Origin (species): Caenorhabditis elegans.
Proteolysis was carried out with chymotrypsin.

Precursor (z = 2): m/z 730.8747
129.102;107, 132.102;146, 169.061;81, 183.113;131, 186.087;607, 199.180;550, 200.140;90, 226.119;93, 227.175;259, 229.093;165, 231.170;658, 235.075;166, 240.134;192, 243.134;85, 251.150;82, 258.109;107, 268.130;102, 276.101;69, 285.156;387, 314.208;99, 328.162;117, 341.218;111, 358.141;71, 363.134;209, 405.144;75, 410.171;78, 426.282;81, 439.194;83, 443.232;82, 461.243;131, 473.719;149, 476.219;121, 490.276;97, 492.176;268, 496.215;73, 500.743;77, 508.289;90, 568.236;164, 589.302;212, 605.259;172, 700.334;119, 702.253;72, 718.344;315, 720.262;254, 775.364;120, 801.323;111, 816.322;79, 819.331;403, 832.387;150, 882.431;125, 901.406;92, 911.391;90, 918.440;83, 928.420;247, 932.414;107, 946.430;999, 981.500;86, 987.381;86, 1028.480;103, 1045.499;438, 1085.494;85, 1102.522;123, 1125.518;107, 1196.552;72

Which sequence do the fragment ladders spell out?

Precursor m/z 730.8747 at 2+ works out to 1459.735 Da neutral mass.

b fragments, read from the N-terminus, starting with one proton (1.007):
b2 227.175: +226.168 = maybe L/I + L/I
b3 314.208: +87.033 = S
b4 461.243: +147.035 = M(+15.99)
b5 589.302: +128.059 = Q
b6 718.344: +129.042 = E
b7 775.364: +57.020 = G
b8 832.387: +57.023 = G
b9 946.430: +114.043 = N
b10 1045.499: +99.069 = V
b11 1102.522: +57.023 = G
From the last b ion to the whole peptide (MH+ - H2O): 340.21 = unidentified residues

Partial sequence: [226.168 Da]SM(ox)QEGGNVG[340.21 Da].

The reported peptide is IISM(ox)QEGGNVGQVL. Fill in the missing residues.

II weighs 226.168, for the gap of 226.168.
QVL weighs 340.211, for the gap of 340.21.
Calculated mass 1459.734 Da; observed 1459.735 Da.

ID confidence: very high
Marked peaks:
mz,ion
132.102,y1+
186.087,int(GQ)
199.180,a2+
227.175,b2+
229.093,int(GGN)
231.170,y2+
235.075,int(SM(ox))
258.109,int(QE)
276.101,int(M(ox)Q)
285.156,int(VGQ)
314.208,b3+
328.162,int(GGNV)
341.218,y3-H2O+
363.134,int(SM(ox)Q)
405.144,int(M(ox)QE)
443.232,b4-H2O+
461.243,b4+
476.219,int(ISM(ox)Q)
492.176,int(SM(ox)QE)
589.302,b5+
700.334,b6-H2O+
718.344,b6+
775.364,b7+
832.387,b8+
882.431,b9-CH4SO+
918.440,a9+
928.420,b9-H2O+
946.430,b9+
981.500,b10-CH4SO+
1028.480,b10-NH3+
1045.499,b10+
1085.494,b11-NH3+
1102.522,b11+